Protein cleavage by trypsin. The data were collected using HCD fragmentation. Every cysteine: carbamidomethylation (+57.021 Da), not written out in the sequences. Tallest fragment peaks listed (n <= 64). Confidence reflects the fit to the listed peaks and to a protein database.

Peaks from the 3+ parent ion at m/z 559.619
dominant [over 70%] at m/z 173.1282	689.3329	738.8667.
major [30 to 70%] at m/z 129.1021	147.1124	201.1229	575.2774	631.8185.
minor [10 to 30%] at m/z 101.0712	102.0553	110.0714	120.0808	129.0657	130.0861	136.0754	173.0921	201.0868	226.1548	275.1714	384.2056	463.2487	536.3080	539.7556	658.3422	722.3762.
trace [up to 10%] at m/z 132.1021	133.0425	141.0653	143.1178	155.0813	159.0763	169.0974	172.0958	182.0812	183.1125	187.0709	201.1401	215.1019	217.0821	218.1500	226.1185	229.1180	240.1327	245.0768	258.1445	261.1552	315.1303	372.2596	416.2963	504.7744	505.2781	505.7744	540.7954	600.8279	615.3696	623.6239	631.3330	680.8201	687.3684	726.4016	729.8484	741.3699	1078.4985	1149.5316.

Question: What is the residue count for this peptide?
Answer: 17 residues in total.

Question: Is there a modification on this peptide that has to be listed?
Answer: No, nothing to report.

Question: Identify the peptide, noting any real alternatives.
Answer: SLVDLAGSERADSTGAK
ID confidence: 0.99

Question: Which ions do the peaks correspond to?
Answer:
m/z 147.1124: y1 +K
m/z 218.1500: y2 +A
m/z 275.1714: y3 +G
m/z 463.2487: y5 +ST
m/z 1078.4985: y11
m/z 539.7556: y11++
m/z 575.2774: y12++ +A
m/z 631.8185: y13++ +L
m/z 689.3329: y14++ +D
m/z 738.8667: y15++ +V
m/z 201.1229: b2 +SL
m/z 129.1021: y1-H2O
m/z 130.0861: y1-NH3
m/z 258.1445: y3-NH3
m/z 680.8201: y14-NH3++
m/z 183.1125: b2-H2O
m/z 173.1282: a2
m/z 101.0712: internal AG-CO
m/z 129.0657: internal AG
m/z 141.0653: internal TG-H2O
m/z 159.0763: internal TG
m/z 187.0709: internal AD
m/z 215.1019: internal VD
m/z 217.0821: internal SE
m/z 229.1180: internal DL
m/z 102.0553: Imm-E

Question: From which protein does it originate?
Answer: Kinesin-like protein KIF1A (KIF1A, Q12756), residues 245 to 261; it is shared, with other genes numbering 1.